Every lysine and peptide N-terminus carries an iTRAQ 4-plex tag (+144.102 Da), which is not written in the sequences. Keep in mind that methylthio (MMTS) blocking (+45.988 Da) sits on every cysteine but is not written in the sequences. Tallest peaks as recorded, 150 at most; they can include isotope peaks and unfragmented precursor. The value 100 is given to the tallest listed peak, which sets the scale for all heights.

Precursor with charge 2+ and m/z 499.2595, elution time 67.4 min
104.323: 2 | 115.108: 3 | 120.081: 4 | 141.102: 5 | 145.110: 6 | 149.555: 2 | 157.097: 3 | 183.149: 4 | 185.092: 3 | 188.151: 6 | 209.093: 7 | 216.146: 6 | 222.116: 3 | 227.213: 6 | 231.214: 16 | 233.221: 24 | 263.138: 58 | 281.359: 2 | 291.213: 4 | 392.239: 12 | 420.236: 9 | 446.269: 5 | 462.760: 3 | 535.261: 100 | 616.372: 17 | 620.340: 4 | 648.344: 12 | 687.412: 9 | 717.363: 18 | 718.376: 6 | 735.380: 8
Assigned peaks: 263.14 y2; 216.15 b1; 420.24 b3; 535.26 b4; 648.34 b5; 735.38 b6; 717.36 b6-H2O; 188.15 a1; 392.24 a3; 157.10 internal SP-CO; 185.09 internal SP; 120.08 immonium F; 145.11 whole tag; 115.11 reporter
Peptide matches:
1) AGFDISPF	very strong
Modifications: only the fixed ones | Chemical formula: C45[13C]3H68N9[15N]O13 | Bonds covered: 5 of 7 | Observed mass: 996.504 Da | Peptide ends: one end was not made by the enzyme | Residues the ladder does not order: G2-F3, P7-F8

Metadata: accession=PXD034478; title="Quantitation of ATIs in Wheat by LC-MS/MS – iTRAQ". Organisms in this study: Triticum aestivum and Triticum turgidum subsp. durum. Flour extracted with 50% 1-propanol/Tris/DTT (total extractable protein), acetone precipitation, trypsin digestion, iTRAQ 4-plex labelling, high-pH RP fractionation into 12 fractions, nanoLC on PepMap C18 with Q Exactive HF DDA. Digestion: trypsin. Instrument of acquisition: Q Exactive HF.